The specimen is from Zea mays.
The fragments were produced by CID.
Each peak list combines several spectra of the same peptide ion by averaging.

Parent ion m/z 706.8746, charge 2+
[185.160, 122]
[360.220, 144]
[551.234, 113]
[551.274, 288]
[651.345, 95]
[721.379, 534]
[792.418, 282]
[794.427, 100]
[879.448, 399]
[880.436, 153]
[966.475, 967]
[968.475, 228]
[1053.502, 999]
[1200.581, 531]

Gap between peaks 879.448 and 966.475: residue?
The distance between the peaks is 87.027, which fits the residue mass of serine (S), 87.032.

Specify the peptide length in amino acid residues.
14 amino acid residues.

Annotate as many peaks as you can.
185.160: a2+ | 360.220: b3+ | 551.274: y5+ | 721.379: y7+ | 792.418: y8+ | 879.448: y9+ | 966.475: y10+ | 1053.502: y11+ | 1200.581: y12+

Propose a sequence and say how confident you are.
LVFSSSAAVYGSPK
ID confidence: 99%
Other candidates: none close

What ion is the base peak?
The annotation at m/z 1053.502 is y11+, which stands for the last 11 residues (SSSAAVYGSPK), charge 1+.

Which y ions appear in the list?
y5, y7, y8, y9, y10, y11 and y12.

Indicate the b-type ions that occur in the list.
b3.

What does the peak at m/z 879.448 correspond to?
At m/z 879.448: y9+, corresponding to the last 9 residues (SAAVYGSPK), charge 1+.